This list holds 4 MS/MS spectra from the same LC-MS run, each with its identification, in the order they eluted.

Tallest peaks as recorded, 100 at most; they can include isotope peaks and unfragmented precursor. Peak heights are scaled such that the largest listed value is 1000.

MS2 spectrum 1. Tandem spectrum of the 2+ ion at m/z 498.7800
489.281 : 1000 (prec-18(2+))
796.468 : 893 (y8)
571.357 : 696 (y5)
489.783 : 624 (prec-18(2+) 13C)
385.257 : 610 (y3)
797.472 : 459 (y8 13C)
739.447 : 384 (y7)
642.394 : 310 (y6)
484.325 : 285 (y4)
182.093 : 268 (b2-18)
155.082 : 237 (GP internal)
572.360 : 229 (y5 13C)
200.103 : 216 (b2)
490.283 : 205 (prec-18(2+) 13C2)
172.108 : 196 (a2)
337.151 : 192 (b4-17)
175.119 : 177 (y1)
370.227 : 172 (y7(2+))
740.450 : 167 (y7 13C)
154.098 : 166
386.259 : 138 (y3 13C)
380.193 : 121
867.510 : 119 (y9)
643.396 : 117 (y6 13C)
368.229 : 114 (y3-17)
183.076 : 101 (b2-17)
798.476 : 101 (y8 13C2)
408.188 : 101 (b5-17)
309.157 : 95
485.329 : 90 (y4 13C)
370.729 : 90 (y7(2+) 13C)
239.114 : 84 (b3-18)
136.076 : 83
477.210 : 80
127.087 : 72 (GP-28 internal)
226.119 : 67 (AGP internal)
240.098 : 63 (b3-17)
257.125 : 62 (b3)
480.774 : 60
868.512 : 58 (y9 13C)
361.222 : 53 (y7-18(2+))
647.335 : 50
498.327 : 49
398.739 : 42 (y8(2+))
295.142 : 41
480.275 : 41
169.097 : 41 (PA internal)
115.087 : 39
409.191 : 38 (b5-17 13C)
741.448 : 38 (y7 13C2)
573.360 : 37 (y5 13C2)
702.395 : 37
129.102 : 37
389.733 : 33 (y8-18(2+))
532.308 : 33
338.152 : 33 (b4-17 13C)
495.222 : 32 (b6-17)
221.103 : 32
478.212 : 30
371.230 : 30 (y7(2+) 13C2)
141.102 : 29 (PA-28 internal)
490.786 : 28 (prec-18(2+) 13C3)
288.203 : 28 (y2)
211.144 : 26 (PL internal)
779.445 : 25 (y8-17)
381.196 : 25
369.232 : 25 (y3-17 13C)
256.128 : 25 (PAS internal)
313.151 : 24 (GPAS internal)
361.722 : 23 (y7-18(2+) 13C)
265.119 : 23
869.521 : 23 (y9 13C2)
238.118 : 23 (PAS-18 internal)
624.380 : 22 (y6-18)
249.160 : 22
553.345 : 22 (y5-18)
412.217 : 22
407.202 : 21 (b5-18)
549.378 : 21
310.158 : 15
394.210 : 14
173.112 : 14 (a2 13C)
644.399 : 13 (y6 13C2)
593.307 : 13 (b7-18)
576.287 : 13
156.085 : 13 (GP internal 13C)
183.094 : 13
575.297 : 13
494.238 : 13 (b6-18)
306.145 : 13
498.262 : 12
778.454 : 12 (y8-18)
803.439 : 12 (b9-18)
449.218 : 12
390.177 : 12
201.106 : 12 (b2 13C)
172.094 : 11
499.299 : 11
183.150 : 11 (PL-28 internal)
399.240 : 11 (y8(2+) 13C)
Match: QAGPASVPLR picked at isotope +1
P(correct): 0.90
Calculated mass: 994.5560 Da
Explained intensity: 88%

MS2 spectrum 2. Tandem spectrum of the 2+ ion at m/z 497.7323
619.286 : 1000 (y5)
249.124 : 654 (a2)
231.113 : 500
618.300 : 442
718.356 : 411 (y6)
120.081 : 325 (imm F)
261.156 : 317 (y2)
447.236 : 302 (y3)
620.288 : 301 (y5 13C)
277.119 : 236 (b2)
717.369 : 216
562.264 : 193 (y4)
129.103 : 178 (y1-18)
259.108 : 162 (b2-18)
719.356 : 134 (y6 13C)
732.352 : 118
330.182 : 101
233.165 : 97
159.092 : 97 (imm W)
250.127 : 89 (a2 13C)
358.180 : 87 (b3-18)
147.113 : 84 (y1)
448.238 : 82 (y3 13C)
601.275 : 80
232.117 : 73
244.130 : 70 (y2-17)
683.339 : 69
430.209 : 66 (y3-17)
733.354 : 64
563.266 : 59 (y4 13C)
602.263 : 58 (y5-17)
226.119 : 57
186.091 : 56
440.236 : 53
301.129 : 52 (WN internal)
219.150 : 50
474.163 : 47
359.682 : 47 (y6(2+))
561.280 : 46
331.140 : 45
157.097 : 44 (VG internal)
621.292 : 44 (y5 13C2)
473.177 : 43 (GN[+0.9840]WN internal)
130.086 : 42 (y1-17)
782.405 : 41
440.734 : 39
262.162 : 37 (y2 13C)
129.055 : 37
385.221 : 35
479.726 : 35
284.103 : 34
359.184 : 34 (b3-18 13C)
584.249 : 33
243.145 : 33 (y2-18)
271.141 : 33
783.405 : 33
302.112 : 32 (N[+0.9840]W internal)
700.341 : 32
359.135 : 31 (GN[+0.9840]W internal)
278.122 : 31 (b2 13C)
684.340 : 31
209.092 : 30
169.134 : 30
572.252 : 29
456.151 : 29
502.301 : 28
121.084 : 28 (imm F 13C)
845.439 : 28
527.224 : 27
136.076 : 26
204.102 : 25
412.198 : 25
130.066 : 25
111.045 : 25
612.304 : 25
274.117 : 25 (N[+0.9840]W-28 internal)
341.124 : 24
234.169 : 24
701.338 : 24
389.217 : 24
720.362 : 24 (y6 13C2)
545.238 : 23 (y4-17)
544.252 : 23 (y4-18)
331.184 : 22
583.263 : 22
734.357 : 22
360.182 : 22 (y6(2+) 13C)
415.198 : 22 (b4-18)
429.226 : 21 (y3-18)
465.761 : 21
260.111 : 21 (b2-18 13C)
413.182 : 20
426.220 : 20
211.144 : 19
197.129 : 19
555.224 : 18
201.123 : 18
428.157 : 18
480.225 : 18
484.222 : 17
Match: EFVGN[+0.9840]WNK
P(correct): 0.99
Calculated mass: 993.4556 Da
Precursor mass error: -5.6 ppm
Explained intensity: 64%

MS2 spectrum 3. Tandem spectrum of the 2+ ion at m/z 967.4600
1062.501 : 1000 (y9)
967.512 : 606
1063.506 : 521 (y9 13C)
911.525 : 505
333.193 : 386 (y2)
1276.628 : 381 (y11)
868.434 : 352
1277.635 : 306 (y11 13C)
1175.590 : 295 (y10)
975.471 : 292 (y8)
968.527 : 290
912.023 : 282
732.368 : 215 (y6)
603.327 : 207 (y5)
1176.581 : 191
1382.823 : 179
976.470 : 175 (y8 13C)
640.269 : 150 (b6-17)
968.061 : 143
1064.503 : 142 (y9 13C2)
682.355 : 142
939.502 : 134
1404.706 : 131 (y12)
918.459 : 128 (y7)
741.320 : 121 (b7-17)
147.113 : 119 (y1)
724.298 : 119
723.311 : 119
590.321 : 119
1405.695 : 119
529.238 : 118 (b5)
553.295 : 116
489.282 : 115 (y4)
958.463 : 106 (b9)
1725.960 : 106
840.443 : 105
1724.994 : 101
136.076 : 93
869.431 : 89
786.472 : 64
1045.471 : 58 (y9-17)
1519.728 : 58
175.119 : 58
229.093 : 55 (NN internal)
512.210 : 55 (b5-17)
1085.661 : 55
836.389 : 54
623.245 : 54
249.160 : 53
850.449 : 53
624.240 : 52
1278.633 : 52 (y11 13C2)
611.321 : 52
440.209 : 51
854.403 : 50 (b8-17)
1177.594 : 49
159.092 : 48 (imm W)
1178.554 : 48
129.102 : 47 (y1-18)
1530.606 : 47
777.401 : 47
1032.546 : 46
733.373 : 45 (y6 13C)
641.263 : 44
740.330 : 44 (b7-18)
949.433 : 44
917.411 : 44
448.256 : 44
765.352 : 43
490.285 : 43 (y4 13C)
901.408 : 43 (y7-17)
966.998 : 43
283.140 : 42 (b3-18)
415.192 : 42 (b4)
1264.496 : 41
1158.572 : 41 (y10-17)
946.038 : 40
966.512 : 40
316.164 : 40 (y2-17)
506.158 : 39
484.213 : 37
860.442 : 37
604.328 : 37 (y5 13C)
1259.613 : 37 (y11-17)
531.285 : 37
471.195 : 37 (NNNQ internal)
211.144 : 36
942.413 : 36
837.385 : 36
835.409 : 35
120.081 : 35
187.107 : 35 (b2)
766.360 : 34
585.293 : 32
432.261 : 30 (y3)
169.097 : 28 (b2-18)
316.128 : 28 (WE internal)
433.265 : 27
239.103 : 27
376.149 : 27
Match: VSNNNQTISGWENGVWK picked at isotope +1
P(correct): 0.90
Calculated mass: 1931.9126 Da
Explained intensity: 51%

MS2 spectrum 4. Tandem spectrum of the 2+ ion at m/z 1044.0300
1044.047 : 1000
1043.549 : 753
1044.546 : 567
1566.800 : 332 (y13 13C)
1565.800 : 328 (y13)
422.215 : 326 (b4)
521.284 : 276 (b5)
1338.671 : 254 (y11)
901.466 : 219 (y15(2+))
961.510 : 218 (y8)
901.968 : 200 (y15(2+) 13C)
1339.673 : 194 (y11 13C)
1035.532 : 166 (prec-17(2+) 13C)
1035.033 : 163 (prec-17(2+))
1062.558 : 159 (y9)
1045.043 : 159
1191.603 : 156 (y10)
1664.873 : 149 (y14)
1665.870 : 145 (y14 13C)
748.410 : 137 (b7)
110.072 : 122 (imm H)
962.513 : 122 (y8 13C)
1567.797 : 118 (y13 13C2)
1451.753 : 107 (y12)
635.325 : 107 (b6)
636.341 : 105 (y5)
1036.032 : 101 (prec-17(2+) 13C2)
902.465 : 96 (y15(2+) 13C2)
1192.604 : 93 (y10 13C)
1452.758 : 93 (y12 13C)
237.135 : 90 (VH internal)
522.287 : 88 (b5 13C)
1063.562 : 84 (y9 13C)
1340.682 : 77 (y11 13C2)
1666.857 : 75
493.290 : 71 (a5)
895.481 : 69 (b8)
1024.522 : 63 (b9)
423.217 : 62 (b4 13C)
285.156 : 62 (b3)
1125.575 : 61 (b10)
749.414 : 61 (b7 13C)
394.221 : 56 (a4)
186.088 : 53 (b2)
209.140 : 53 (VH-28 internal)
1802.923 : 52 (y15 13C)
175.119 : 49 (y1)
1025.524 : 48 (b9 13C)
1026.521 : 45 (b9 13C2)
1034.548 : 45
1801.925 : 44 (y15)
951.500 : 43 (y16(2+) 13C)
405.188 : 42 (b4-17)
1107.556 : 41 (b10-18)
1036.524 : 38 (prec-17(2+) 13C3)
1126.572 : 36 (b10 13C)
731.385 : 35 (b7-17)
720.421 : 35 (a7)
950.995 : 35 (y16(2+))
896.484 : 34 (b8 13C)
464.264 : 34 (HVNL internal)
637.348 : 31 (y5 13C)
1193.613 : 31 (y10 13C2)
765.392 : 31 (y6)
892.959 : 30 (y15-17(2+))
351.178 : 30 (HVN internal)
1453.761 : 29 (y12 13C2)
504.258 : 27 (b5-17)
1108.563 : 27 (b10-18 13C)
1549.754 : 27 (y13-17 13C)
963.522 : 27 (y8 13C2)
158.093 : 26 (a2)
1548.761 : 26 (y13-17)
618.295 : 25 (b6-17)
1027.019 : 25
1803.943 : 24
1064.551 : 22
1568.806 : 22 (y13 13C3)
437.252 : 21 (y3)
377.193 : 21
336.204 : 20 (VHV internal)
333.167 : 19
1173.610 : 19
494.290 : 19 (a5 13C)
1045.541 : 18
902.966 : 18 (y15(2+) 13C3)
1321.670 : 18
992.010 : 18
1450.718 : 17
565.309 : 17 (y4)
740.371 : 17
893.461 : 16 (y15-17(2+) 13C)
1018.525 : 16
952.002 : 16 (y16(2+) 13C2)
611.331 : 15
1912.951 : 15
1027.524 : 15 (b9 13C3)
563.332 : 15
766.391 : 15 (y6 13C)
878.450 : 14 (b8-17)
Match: NAVHVNLFETPVEAQYVR picked at isotope +1
P(correct): 0.90
Calculated mass: 2085.0643 Da
Explained intensity: 70%

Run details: The sample analysed here came from Homo sapiens. Proteolysis: trypsin. Peptide fragmentation: HCD.